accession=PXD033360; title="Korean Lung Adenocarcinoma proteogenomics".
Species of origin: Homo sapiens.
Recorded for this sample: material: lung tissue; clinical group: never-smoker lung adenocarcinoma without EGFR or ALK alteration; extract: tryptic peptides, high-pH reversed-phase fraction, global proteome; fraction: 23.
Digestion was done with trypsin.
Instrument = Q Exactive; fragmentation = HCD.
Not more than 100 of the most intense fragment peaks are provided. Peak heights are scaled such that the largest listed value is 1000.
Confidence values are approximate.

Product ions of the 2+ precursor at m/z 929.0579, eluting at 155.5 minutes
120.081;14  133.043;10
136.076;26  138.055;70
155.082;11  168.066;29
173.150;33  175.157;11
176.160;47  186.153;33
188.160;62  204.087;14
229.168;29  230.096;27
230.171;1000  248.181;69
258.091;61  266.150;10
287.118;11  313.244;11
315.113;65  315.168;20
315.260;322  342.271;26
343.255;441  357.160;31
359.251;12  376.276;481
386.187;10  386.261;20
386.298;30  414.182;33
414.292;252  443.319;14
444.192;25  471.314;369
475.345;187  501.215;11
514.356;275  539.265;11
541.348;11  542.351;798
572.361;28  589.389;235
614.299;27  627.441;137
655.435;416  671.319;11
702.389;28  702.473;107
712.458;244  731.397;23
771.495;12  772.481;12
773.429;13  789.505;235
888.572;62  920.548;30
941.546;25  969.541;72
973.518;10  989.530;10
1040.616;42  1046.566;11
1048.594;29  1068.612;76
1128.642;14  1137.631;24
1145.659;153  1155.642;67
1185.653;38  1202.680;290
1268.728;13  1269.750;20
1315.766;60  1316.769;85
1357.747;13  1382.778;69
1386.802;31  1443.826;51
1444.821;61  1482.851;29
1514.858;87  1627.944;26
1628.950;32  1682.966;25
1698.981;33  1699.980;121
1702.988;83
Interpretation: (+229.16)-IAGAIGPC(+57.02)VSLNVK(+229.16)
Posterior probability: 99%
Modifications: a TMT 6/10/11-plex tag on the N-terminus, carbamidomethylation on C8 and a TMT 6/10/11-plex tag on K14
Elemental formula: C77[13C]8H147N19[15N]2O22S
Precursor error: +2.9 ppm
Bonds covered: 12 of 13
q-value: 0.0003
From protein: Protein transport protein Sec23B (SEC23B, Q15437)
Position in protein: 418-431
Protein's organism: Homo sapiens
Observed mass: 1856.101 Da
Order taken from the database: P7-C8
Peak labels: {"tag ion": 230.17, "b_4": 542.35, "y_1": 376.28, "b_1": 343.26, "b_5": 655.44, "b_3": 471.31, "a_1": 315.26, "y_9": 1202.68, "a_4": 514.36, "b_2": 414.29, "b_6": 712.46, "y_5": 789.51, "y_3": 589.39, "y_2": 475.35, "y_8": 1145.66, "a_5": 627.44, "y_4": 702.47, "y_13": 1514.86, "y_10 13C": 1316.77, "b_9": 1068.61, "b_8": 969.54, "b_12": 1382.78, "b_10": 1155.64, "int GPC(+57.02)": 315.11, "y_6": 888.57, "int PC(+57.02)": 258.09, "y_12 13C": 1444.82, "y_10": 1315.77, "y_12": 1443.83, "a_9": 1040.62, "y_9-NH3": 1185.65, "int GPC(+57.02)V": 414.18, "y_11": 1386.80, "int PC(+57.02)V": 357.16, "precursor-NH3^2": 920.55, "a_2": 386.30, "y_3-NH3": 572.36, "int PC(+57.02)-CO": 230.10, "int PC(+57.02)VS": 444.19, "a_8": 941.55, "b_10-H2O": 1137.63, "int SLN": 315.17, "a_3": 443.32, "b_11": 1268.73, "y_1-NH3": 359.25, "y_5-NH3": 772.48, "y_5-H2O": 771.50, "int GP": 155.08, "int PC(+57.02)VSLN": 671.32, "Imm-C(cam)": 133.04}